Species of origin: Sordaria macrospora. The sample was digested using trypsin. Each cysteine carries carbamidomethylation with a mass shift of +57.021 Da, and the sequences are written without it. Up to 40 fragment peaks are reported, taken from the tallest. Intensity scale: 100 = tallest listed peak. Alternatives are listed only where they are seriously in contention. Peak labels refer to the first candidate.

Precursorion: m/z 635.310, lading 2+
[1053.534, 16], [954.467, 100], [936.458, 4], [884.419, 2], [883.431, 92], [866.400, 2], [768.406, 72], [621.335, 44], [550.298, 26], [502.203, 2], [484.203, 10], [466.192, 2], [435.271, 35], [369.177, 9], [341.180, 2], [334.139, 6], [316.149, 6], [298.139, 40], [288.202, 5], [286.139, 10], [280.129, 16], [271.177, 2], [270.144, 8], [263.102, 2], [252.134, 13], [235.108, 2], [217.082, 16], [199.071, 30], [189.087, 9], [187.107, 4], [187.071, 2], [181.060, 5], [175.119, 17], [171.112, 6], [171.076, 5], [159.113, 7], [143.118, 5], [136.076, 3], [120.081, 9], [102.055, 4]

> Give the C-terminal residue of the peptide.
Arginine, R.

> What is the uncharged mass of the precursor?
1268.605 Da = 2 × (m/z − 1.00728).

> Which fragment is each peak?
y1 +R at 175.119, y2 +I at 288.202, y3 +F at 435.271, y4 +D at 550.298, y5 +A at 621.335, y6 +F at 768.406, y7 +D at 883.431, y8 +A at 954.467, y9 +V at 1053.534, b2 +ES at 217.082, b3 +V at 316.149, y2-NH3 at 271.177, y7-NH3 at 866.400, y8-H2O at 936.458, b2-H2O at 199.071, b3-H2O at 298.139, b4-H2O at 369.177, b5-H2O at 484.203, a1 at 102.055, a2 at 189.087, int. VA-CO at 143.118, int. SV-CO at 159.113, int. VA at 171.112, int. AD at 187.071, int. SV at 187.107, int. DF-CO at 235.108, int. DF at 263.102, int. VAD at 286.139, int. ADF at 334.139, immonium F at 120.081

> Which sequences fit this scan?
ESVADFADFIR
Probability: 99%
Other contenders: none

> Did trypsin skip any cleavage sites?
There are none.

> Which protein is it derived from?
Flo11 (SMACR_08344, A0A8S8ZMP5), residues 990 to 1000.

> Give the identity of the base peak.
m/z 954.467: y8, the last 8 residues (ADFADFIR), charge 1+.

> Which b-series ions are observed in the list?
b2 and b3.